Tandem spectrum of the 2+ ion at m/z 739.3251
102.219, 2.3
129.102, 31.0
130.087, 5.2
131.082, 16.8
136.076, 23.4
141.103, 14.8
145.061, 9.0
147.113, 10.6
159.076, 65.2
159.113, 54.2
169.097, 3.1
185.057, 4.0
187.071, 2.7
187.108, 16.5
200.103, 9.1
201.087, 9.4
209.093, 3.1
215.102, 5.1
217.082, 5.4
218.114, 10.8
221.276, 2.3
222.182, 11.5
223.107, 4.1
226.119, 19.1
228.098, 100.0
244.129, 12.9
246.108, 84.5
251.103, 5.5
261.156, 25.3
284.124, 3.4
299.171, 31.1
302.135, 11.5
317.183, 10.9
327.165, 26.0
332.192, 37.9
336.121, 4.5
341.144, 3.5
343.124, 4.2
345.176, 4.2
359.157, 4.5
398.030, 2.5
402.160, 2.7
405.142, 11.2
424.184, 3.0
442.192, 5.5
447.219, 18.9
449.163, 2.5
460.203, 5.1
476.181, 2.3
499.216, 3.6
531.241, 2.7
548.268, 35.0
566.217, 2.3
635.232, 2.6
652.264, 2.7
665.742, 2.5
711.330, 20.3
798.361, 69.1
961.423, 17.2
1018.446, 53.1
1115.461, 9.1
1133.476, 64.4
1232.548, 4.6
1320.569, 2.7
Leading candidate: TGSVDGYSYTDANK
Est. probability: 99%
Other candidates: none found
Mods: none | Chemical formula: C62H92N16O26 | Theoretical neutral mass: 1476.6369 Da | Precursor error: -0.8 ppm | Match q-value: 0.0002 | Organism: Verticillium dahliae
Assignments: 147.113 is y1, 261.156 is y2, 332.192 is y3, 447.219 is y4, 548.268 is y5, 711.330 is y6, 798.361 is y7, 961.423 is y8, 1018.446 is y9, 1133.476 is y10, 1232.548 is y11, 159.076 is b2, 246.108 is b3, 345.176 is b4, 460.203 is b5, 129.102 is y1-H2O, 130.087 is y1-NH3, 244.129 is y2-NH3, 531.241 is y5-NH3, 1115.461 is y10-H2O, 228.098 is b3-H2O, 327.165 is b4-H2O, 442.192 is b5-H2O, 499.216 is b6-H2O, 131.082 is a2, 218.114 is a3, 317.183 is a4, 145.061 is internal GS, 159.113 is internal SV-CO, 169.097 is internal SV-H2O, 187.071 is internal DA, 187.108 is internal SV, 215.102 is internal VD, 217.082 is internal TD, 223.107 is internal YS-CO, 251.103 is internal YS, 284.124 is internal SVD-H2O, 302.135 is internal SVD, 336.121 is internal DGY, 359.157 is internal GSVD, 402.160 is internal TDAN, 136.076 is Y immonium

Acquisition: Source organism: Verticillium dahliae JR2. The study examines how the transcription factor Vta3 of the tomato wilt fungus Verticillium dahliae controls virulence genes and the regulator Mtf1. For proteomics, GFP-Trap pull-downs from the wild type, a free-GFP strain and a Vta3-GFP strain tested whether Mtf1 co-purifies with Vta3. Mycelium grown 5 days in potato dextrose medium; protein extraction, GFP-Trap agarose pull-down, chloroform-methanol extraction, trypsin digest with RapiGest, StageTip cleanup; nanoLC-MS/MS on Q Exactive HF (HCD), MaxQuant/Perseus label-free analysis. Experimental condition: strain: JR2; material: mycelium; medium: potato dextrose medium; time: 5 days growth; extract: GFP-Trap pull-down eluate. The digest was prepared with trypsin. The mass spectrometer used for acquisition was Q Exactive HF. Processing: isotope clusters collapsed and converted to charge 1; other peaks left as measured.